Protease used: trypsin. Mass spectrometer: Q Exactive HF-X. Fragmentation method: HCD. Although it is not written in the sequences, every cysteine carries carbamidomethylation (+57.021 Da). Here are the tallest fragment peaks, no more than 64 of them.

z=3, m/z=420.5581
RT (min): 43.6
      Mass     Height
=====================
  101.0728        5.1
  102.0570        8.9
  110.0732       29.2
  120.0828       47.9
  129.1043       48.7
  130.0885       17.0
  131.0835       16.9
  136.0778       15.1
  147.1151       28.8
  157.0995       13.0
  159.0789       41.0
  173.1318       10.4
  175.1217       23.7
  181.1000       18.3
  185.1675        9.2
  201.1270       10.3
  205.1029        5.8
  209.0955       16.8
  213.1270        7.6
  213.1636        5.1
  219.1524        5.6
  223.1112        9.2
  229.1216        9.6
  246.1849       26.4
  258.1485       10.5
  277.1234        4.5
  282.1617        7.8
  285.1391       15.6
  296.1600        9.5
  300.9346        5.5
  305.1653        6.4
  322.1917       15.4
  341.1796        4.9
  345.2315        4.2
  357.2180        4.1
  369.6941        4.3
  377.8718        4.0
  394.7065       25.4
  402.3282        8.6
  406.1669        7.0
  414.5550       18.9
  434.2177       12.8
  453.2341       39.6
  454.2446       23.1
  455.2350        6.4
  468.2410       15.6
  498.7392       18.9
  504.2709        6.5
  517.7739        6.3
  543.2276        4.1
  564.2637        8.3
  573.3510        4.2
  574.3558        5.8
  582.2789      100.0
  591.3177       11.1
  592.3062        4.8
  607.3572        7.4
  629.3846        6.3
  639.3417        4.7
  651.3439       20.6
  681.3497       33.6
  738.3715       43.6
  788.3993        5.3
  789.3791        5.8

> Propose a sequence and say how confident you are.
QPVFHFEEVK
P(correct): 99%
Runners-up: none in contention

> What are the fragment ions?
mz,ion
101.07,a1
102.06,immonium E
110.07,immonium H
120.08,immonium F
129.10,y1-H2O
130.09,y1-NH3
147.12,y1
201.13,int(EV-CO)
209.10,b2-NH3
229.12,int(EV)
246.18,y2
277.12,int(FE)
285.14,int(FH)
296.16,b5-H2O^2+
305.17,b5^2+
357.22,y3-H2O
369.69,b6-H2O^2+
377.87,y9^3+
394.71,y6^2+
406.17,int(FEE)
414.56,precursor-H2O^3+
434.22,b7-H2O^2+
455.24,b4-NH3
468.24,y7^2+
498.74,b8-H2O^2+
504.27,y4
517.77,y8^2+
543.23,int(HFEE)
591.32,b5-H2O
651.34,y5
788.40,y6